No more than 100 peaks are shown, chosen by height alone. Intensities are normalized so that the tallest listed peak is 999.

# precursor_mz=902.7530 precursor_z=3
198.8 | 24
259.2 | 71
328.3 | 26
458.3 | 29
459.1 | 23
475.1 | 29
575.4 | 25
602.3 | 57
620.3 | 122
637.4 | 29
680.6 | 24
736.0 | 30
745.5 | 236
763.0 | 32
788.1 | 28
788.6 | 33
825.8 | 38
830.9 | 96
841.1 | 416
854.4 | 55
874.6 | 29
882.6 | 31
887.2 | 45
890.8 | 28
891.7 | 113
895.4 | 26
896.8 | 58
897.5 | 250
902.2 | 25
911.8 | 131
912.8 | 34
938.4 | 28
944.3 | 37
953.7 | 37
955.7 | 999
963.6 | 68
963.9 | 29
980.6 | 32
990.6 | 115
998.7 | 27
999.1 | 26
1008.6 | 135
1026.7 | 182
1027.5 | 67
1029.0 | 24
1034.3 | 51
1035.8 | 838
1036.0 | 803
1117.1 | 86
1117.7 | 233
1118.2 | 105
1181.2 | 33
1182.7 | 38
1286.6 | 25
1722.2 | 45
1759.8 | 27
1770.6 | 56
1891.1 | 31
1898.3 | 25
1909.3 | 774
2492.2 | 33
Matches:
1. ESEEYC[Carbamidomethyl]DIPIVMLTAVADHVASTR (fairly high)
Modified residues: carbamidomethylation on C6; Formula: C115H184N30O41S2; Monoisotopic mass: 2705.2677 Da; Precursor mass error: -11.3 ppm; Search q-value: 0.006; Residues whose order the peaks leave open: E1-S2, E4-C6, D7-I10, V11-A15, V16-R24
Peak labels: 328.3 = b3-H2O, 620.3 = b5-H2O, 637.4 = y18+++, 736.0 = y14++, 788.1 = y21+++, 830.9 = y22+++, 841.1 = y16++ or b14++, 895.4 = b7-H2O, 955.7 = y9, 1008.6 = b8-H2O or y10-H2O, 1026.7 = y10 or b8, 1181.2 = y21++, 1891.1 = y18-H2O, 1909.3 = y18

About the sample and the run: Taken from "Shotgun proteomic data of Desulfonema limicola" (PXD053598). Sample: Desulfonema limicola str. Jadebusen. Enzyme: trypsin. These spectra were measured on Bruker Daltonics amaZon series. MS2 resolution: low (0.5 m/z tolerance).